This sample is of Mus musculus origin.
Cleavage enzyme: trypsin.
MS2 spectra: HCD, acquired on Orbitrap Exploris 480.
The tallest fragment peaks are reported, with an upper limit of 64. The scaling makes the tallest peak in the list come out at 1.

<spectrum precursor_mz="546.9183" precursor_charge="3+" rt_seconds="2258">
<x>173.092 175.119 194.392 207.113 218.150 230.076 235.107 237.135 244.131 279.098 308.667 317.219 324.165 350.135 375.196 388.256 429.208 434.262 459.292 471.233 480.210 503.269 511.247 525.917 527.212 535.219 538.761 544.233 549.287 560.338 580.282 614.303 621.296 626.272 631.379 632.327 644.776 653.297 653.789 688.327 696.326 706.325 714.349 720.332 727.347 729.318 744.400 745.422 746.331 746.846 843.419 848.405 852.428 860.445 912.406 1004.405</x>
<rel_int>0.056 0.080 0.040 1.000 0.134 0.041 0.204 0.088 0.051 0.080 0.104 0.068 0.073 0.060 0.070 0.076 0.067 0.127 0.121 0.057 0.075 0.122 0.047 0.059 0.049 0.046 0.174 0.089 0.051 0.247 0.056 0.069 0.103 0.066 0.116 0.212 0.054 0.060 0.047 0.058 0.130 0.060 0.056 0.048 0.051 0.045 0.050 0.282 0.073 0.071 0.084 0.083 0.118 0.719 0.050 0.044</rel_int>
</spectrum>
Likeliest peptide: FSVHQQSEM[+15.9949]DTSVK
ID confidence: 0.99
PTMs: oxidation on M9 | Theoretical neutral mass: 1637.7355 Da | Precursor mass error: -1.5 ppm | Matched intensity: 34% | Cleavages seen: 8 of 13 | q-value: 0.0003 | Organism: Mus musculus
Peaks accounted for: 207.113 a2 | 235.107 b2 | 324.165 internal-SVH | 434.262 y4 | 471.233 b4 | 549.287 y5 | 632.327 y6-CH4SO | 644.776 b11-H2O^2 | 653.297 y11^2 | 696.326 y6 | 727.347 b6 | 746.331 y13^2 | 912.406 y8